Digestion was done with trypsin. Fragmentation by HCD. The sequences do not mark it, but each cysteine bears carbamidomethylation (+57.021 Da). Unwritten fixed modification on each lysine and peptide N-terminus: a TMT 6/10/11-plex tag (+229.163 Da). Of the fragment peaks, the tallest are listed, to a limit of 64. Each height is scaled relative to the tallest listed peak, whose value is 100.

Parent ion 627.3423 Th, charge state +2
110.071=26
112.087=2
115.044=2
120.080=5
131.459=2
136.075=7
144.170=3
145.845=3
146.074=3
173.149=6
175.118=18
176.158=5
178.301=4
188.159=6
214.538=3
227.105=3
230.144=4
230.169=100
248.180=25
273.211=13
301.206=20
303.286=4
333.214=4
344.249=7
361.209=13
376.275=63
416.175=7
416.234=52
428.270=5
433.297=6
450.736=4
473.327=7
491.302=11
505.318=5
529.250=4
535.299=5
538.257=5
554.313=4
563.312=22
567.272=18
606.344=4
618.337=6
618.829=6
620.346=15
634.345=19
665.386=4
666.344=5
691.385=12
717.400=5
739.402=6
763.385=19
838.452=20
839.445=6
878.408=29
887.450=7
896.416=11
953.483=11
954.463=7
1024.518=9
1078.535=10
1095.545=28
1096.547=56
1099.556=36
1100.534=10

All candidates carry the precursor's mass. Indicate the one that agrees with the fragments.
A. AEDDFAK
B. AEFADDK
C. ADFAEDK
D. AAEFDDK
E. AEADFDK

C, that is, ADFAEDK. Series b and y, matched ions: 4 for A, 6 for B, 12 for C, 6 for D and 6 for E.

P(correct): 99%
Peak assignments: 230.17 (cleaved tag); 376.28 (y1); 416.23 (b2); 878.41 (b6); 563.31 (b3); 301.21 (b1); 838.45 (y5); 634.35 (b4); 763.39 (b5); 620.35 (y3); 273.21 (a1); 691.39 (y4); 491.30 (y2); 953.48 (y6); 618.83 (precursor-17(2+)); 618.34 (precursor-18(2+)); 535.30 (a3); 120.08 (imm. F); 606.34 (a4)